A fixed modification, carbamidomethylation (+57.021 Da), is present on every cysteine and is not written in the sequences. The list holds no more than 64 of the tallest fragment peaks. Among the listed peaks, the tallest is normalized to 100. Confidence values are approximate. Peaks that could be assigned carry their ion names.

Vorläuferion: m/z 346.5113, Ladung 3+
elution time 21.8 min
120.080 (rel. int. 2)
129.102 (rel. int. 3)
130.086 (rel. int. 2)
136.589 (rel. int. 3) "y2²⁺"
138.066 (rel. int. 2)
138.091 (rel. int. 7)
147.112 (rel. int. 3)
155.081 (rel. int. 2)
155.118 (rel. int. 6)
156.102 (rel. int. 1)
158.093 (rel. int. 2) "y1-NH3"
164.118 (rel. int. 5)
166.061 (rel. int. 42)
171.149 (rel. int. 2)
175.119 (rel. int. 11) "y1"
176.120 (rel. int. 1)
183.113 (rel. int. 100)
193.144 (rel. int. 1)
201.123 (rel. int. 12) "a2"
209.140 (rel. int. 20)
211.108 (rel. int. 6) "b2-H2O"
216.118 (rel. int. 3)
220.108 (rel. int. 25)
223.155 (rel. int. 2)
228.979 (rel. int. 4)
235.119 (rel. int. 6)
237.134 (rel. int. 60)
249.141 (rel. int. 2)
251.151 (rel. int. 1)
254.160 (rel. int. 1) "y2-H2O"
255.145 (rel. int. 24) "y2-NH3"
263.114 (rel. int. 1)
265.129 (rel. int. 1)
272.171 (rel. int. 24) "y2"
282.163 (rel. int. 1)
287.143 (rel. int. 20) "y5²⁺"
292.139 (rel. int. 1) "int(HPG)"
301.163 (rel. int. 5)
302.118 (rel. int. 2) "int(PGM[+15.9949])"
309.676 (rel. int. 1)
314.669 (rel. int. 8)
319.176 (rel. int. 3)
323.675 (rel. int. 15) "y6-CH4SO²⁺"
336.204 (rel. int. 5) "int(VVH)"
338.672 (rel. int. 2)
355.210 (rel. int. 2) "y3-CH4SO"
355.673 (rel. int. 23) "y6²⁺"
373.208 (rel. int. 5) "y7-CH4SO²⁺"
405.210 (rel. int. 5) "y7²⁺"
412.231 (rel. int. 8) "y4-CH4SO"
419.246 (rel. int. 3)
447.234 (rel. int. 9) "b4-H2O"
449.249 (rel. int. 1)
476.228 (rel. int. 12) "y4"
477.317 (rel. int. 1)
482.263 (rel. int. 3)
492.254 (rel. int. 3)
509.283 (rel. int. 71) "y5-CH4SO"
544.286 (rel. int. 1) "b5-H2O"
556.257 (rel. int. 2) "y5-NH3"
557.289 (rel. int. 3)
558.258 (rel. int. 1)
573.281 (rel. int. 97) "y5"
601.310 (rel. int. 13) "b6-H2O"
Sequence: EVVHPGM[+15.9949]PR
Confidence: 99%
Other possibilities: none
Calculated mass: 1036.5124 Da
Matched intensity: 52%
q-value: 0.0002

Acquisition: The sample: organism: Metallosphaera javensis; material: whole cells; treatment: none (host monoculture). The enzyme used for digestion was trypsin. The fragmentation method was HCD, and the measurements were made on Orbitrap Exploris 480.